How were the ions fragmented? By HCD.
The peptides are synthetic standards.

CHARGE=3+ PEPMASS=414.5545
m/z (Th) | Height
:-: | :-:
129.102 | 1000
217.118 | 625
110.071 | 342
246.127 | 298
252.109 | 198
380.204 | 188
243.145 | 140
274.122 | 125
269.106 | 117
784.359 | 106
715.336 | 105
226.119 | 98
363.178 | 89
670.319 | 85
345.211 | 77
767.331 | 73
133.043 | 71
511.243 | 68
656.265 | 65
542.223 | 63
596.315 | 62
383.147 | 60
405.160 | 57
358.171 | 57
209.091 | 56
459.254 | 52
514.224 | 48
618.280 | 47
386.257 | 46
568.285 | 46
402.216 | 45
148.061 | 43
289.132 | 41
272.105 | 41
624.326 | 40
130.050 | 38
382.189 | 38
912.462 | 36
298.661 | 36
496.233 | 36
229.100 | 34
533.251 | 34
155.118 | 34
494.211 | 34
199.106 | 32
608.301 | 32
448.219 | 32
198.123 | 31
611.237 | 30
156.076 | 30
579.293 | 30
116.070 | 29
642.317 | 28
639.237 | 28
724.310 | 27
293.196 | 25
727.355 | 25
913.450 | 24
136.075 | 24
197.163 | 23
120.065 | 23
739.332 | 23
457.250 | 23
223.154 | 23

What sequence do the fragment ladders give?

The neutral mass calculated from the precursor m/z 414.5545 and charge 3+ is 1240.642 Da.

y series, read from the C-terminus, beginning at water plus a proton (19.018):
y1 120.065: +101.047 = T
y2 217.118: +97.053 = P
y3 345.211: +128.093 = K
y4 459.254: +114.043 = N
y5 596.315: +137.061 = H
y6 727.355: +131.040 = M
The whole peptide (MH+) lies 514.29 above the last y ion, matching residues not identified by this step

These singly charged ions give only part of the sequence: <514.29>MHNKPT.

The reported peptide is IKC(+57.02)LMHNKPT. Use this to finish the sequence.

IKC(+57.02)L accounts for the 514.29 gap (calc. 514.294).
Whole peptide: calculated 1240.642 Da, measured 1240.642.

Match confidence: secure, 98%
Ions assigned: 110.071 [Imm-H], 120.065 [y1], 133.043 [Imm-C(cam)], 199.106 [y2-H2O], 217.118 [y2], 298.661 [y5 2+], 345.211 [y3], 380.204 [HNK internal], 382.189 [LMH internal], 383.147 [MHN internal], 402.216 [b3], 405.160 [C(+57.02)LM internal], 459.254 [y4], 496.233 [LMHN internal], 511.243 [MHNK internal], 542.223 [C(+57.02)LMH internal], 579.293 [y5-NH3], 596.315 [y5], 727.355 [y6]